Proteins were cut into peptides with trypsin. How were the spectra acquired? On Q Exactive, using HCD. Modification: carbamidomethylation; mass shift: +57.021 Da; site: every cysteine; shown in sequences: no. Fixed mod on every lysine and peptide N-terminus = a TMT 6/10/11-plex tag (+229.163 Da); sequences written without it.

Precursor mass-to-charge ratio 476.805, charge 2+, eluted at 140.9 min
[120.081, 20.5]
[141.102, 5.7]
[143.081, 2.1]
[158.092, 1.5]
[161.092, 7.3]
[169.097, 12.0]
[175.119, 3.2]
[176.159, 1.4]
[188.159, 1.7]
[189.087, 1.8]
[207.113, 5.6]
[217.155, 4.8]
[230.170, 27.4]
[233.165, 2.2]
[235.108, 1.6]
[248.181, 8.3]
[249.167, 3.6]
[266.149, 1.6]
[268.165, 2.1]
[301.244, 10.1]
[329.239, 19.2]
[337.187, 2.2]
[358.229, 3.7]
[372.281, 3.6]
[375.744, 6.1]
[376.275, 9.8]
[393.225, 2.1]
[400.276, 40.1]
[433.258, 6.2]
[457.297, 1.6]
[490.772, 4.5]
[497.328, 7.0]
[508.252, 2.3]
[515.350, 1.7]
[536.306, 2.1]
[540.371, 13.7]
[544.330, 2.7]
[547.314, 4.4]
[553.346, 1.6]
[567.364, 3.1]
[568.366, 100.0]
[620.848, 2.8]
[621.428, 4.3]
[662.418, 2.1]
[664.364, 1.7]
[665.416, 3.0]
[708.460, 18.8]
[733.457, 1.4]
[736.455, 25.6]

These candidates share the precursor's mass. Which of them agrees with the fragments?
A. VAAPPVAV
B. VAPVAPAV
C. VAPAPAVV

C
How many b and y ions does each candidate match? 4 for A, 3 for B and 7 for C.

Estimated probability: 0.98
Marked peaks:
  217.155 y2
  329.239 b1
  400.276 b2
  497.328 b3
  568.366 b4
  665.416 b5
  736.455 b6
  301.244 a1
  372.281 a2
  540.371 a4
  708.460 a6
  141.102 internal AP-CO
  169.097 internal AP
  266.149 internal PAP
  268.165 internal PAV
  337.187 internal APAP
  230.170 cleaved tag